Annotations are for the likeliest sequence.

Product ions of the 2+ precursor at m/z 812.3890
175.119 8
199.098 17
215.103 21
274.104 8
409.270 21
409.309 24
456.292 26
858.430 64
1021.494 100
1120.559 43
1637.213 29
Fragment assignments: 175.119 [y1] | 456.292 [y4] | 858.430 [y8] | 1021.494 [y9] | 1120.559 [y10] | 215.103 [b2] | 274.104 [internal DAS]
Interpretation: VDASMVYGSEEPLAR
How sure: highly likely, 90%
PTMs: none
Theoretical neutral mass: 1622.7610 Da
Cleavages seen: 6 of 14
Cleavage: one end was not made by the enzyme

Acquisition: The sample comes from Homo sapiens. Quantitative label-free proteomics of neutrophil extracellular trap (NET) proteins released by ultra-pure neutrophils stimulated with PMA (NOX2-dependent) or the calcium ionophore A23187 (NOX2-independent) for 4 h. These runs hold NETs from three healthy donors, each stimulated with both agonists; the wider study also compares rheumatoid arthritis and lupus neutrophils. Neutrophils in RPMI with 2% AB serum stimulated 4 h; NETs released by micrococcal nuclease, captured on Strataclean beads, on-bead trypsin digestion; nanoLC C18 1 h gradient, Q Exactive HF positive DDA top-10 HCD, label-free quantification. Conditions of this sample: material: neutrophil extracellular trap proteins (nuclease-released); treatment: A23187 (calcium ionophore); dose: 3.8 µM; time: 4 h stimulation; medium: RPMI 1640 with 2% human AB serum. Digested with trypsin.